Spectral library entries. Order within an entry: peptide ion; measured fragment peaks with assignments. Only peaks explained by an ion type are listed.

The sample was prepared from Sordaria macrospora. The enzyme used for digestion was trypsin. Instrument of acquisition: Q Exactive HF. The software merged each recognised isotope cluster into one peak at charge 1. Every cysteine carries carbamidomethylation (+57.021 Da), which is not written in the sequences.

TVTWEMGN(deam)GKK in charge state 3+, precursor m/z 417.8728
173.129,999 = a(2)+
129.103,363 = y(1)-H2O+
504.280,237 = y(5)+
201.124,236 = b(2)+
332.229,165 = y(3)+
764.361,159 = y(7)+
147.113,135 = y(1)+
635.318,133 = y(6)+
104.053,133 = imm. M
746.351,125 = y(7)-H2O+
159.092,111 = imm. W
447.259,95 = y(4)+
130.087,80 = y(1)-NH3+
102.056,44 = imm. E
358.174,37 = GN(deam)GK internal
599.282,35 = b(5)-H2O+
275.209,32 = y(2)+
Conf.: high

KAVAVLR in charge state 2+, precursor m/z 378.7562
84.082,999 = imm. K-NH3
628.416,607 = y(6)+
72.082,596 = imm. V
557.378,460 = y(5)+
86.097,428 = imm. L/I
175.119,284 = y(1)+
458.310,247 = y(4)+
756.512,154 = p+
183.113,107 = b(2)-NH3+
200.140,77 = b(2)+
101.108,76 = a(1)+
271.178,61 = y(2)-NH3+
387.272,58 = y(3)+
242.152,51 = AVA internal
182.129,34 = b(2)-H2O+
112.087,29 = imm. R-NH3
158.093,29 = y(1)-NH3+
Conf.: high